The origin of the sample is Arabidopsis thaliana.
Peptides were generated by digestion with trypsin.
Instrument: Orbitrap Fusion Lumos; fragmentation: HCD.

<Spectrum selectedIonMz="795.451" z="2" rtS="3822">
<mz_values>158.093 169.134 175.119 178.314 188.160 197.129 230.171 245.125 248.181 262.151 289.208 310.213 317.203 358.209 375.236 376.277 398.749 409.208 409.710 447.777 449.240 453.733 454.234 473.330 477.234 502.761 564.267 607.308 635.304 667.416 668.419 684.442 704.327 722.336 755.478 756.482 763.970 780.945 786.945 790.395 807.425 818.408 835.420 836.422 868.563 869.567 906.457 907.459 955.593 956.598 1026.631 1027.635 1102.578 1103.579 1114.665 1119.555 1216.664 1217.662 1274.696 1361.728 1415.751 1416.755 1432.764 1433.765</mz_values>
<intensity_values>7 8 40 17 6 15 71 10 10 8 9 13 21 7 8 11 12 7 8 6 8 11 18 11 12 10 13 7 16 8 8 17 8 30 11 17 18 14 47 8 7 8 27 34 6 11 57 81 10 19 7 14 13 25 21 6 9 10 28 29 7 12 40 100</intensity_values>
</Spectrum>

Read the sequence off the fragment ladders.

For the precursor at m/z 795.451 in charge state 2+, the neutral mass is 1588.887 Da.

Starting from water plus a proton (19.018), the y series reads from the C-terminus:
y1 175.119: +156.101 = R
y2 262.151: +87.032 = S
y3 375.236: +113.085 = L/I
y 684.442: +309.206 = an unassigned stretch
y 755.478: +71.036 = A
y 868.563: +113.085 = L/I
y 955.593: +87.030 = S
y 1026.631: +71.038 = A
How far from the last y ion to MH+? 563.26 = an unassigned stretch

The b-ion series, read from the N-terminus, with a start of 1.007 (one proton):
b1 317.203: +316.196 = S with the terminal +229.16
b2 477.234: +160.031 = C(+57.02)
b3 564.267: +87.033 = S
b4 635.304: +71.037 = A
b5 722.336: +87.032 = S
b6 835.420: +113.084 = L/I
b7 906.457: +71.037 = A
b9 1102.578: +196.121 = a gap that could be P + V

The complement of y 375.236 lies 113.09 from b 1102.578: L/I

Combined: (+229.16)-SC(+57.02)SASLA{196.121}LLSR. These steps give only the mass of each gap. L = Leu or Ile.

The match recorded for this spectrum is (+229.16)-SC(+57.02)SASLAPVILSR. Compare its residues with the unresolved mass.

PV accounts for the 196.121 gap (calc. 196.121).
Peptide mass: 1588.881 Da (calculated).

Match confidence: 99%
Ion assignments: 175.119 (y1), 262.151 (y2), 375.236 (y3), 684.442 (y6), 755.478 (y7), 868.563 (y8), 955.593 (y9), 1026.631 (y10), 317.203 (b1), 477.234 (b2), 564.267 (b3), 635.304 (b4), 722.336 (b5), 835.420 (b6), 906.457 (b7), 1102.578 (b9), 158.093 (y1-NH3), 245.125 (y2-NH3), 358.209 (y3-NH3), 667.416 (y6-NH3), 704.327 (b5-H2O), 289.208 (a1), 449.240 (a2), 607.308 (a4), 807.425 (a6), 310.213 (internal PVI), 230.171 (intact tag)